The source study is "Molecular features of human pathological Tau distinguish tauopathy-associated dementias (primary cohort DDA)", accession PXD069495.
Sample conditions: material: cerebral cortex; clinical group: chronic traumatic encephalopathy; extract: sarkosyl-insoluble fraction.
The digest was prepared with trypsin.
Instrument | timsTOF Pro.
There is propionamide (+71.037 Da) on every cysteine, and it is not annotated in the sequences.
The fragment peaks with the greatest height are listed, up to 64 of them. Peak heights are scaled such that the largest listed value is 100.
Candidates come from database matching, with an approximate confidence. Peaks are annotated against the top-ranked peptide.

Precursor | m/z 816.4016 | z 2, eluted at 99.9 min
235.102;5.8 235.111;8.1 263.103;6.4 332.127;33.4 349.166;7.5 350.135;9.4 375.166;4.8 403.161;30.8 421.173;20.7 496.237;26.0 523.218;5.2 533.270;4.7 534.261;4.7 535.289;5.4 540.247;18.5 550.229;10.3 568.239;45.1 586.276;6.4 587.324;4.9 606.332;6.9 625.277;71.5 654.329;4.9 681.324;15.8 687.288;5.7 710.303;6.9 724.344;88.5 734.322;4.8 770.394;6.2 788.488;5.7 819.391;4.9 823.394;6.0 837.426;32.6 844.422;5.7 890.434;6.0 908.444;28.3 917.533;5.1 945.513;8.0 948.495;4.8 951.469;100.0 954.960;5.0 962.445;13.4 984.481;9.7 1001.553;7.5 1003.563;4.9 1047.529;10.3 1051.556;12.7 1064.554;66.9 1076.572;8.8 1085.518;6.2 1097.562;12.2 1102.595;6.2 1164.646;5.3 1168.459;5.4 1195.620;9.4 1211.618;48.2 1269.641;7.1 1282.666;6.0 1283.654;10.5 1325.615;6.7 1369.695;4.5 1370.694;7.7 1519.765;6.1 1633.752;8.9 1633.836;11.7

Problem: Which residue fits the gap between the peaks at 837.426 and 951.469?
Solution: The distance between the peaks is 114.043, which fits the residue mass of asparagine (N), 114.043.

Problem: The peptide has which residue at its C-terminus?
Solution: R = arginine.

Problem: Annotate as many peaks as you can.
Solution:
- 349.166: y2 +CR
- 496.237: y3 +F
- 625.277: y4 +E
- 724.344: y5 +V
- 837.426: y6 +L
- 951.469: y7 +N
- 1064.554: y8 +I
- 1211.618: y9 +F
- 1282.666: y10 +A
- 1369.695: y11 +S
- 263.103: b2 +DF
- 350.135: b3 +S
- 421.173: b4 +A
- 568.239: b5 +F
- 681.324: b6 +I
- 908.444: b8 +NL
- 1047.529: y8-NH3
- 332.127: b3-H2O
- 403.161: b4-H2O
- 550.229: b5-H2O
- 890.434: b8-H2O
- 235.111: a2
- 540.247: a5

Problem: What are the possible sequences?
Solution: DFSAFINLVEFCR, near certain

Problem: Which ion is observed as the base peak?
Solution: The peak at m/z 951.469 is assigned to y7, which represents the last 7 residues (NLVEFCR), charge 1+.